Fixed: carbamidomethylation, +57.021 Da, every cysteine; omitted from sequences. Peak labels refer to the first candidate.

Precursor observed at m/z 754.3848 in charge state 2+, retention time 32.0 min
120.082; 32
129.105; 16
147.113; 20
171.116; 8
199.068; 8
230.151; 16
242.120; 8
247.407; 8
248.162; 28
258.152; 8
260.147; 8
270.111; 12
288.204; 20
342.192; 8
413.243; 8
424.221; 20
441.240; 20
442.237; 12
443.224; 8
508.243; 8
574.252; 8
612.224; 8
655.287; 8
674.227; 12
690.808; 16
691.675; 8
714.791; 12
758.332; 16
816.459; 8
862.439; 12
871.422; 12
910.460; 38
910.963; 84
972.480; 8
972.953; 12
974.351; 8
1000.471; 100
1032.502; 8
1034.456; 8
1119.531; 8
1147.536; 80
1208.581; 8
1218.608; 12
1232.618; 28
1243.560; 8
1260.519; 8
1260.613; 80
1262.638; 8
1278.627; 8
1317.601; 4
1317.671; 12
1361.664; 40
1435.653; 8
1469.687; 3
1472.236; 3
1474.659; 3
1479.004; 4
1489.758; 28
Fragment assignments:
immonium F	120.082
y1	147.113
y2-H2O	230.151
y2	248.162
b6	758.332
b7	871.422
b8	1000.471
a9	1119.531
b9	1147.536
a10	1232.618
b10	1260.613
y10-NH3	1262.638
b11	1361.664
What it could be:
* DIERDEIEFITK: almost certain
Modified residues: none
Formula: C66H106N16O24
Monoisotopic mass: 1506.7566 Da
Precursor mass error: -1.0 ppm
Bond coverage: 6 of 11
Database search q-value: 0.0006
Observed mass: 1506.755 Da
Residues whose order the peaks leave open: D1-E6

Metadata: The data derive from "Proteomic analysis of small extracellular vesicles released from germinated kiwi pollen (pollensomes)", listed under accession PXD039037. Source organism: Actinidia chinensis. Extracellular vesicles (pollensomes) were isolated from the medium of kiwi pollen germinated in vitro and profiled by proteomics. The aim was to characterise the vesicle proteome and its markers such as ALIX homolog. The sample: material: extracellular vesicles from pollen; treatment: germinated pollen; medium: germination medium (10% sucrose, boric acid, calcium nitrate). Cleavage enzyme: trypsin. MS/MS acquired on TripleTOF 6600.